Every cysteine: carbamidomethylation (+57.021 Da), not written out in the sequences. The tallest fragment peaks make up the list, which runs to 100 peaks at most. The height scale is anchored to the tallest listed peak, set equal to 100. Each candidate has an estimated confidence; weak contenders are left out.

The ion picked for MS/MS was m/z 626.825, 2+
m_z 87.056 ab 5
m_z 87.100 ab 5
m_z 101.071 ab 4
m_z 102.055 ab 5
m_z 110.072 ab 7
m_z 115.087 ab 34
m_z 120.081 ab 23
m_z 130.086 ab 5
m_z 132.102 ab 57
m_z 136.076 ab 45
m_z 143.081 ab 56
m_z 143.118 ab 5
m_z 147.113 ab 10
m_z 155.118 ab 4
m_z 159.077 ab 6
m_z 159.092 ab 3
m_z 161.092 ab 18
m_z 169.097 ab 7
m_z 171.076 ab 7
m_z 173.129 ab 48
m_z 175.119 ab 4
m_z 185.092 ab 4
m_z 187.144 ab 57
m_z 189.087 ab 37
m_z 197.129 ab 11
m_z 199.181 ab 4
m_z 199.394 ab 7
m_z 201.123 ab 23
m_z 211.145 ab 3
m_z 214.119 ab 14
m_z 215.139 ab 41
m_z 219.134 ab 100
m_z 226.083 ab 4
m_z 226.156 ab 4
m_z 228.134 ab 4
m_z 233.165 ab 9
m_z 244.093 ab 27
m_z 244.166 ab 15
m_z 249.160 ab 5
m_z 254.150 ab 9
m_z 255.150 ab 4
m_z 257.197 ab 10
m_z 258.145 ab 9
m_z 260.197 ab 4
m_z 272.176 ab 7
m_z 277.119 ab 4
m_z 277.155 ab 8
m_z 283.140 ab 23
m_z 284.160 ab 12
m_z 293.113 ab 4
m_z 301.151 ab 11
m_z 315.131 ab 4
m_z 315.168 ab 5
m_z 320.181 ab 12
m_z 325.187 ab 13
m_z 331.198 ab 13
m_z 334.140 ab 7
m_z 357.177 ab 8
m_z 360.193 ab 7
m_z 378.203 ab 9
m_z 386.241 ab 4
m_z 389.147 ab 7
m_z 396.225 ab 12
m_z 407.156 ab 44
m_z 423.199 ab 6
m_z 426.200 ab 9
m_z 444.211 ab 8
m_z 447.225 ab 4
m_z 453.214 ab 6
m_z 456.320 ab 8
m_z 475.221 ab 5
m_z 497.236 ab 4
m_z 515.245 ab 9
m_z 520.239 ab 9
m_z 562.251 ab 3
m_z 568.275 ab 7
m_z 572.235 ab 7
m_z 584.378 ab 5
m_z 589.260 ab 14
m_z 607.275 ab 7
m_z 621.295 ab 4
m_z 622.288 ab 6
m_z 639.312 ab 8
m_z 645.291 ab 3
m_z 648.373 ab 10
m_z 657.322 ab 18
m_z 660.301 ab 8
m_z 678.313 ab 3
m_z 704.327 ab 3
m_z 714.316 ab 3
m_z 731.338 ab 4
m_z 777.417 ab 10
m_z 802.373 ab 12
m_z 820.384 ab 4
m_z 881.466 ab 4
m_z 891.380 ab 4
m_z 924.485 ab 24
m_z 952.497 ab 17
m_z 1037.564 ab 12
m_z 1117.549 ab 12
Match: AAASINEYLTSI (confidence 99%)
PTMs: none | Matched intensity: 44% | Observed mass: 1251.635 Da | Residues the ladder does not order: I5-E7
Identified fragments: 219.134 (y2) | 132.102 (y1) | 143.081 (b2) | 136.076 (immonium Y) | 407.156 (internal-NEY) | 115.087 (a2) | 283.140 (b4-H2O) | 201.123 (y2-H2O) | 657.322 (b7) | 952.497 (y8) | 214.119 (b3) | 320.181 (y3) | 802.373 (b8-H2O) | 396.225 (b5-H2O) | 301.151 (b4) | 520.239 (internal-INEY) | 378.203 (internal-YLT) | 639.312 (b7-H2O) | 357.177 (internal-INE) | 444.211 (internal-SINE) | 360.193 (internal-YLT-H2O) | 389.147 (internal-NEY-H2O) | 102.055 (immonium E) | 87.056 (immonium N) | 315.168 (internal-SIN) | 820.384 (b8)

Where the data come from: Sample details: organism: Treponema phagedenis; material: cell pellet. Protease used: trypsin. MS instrument: Q Exactive.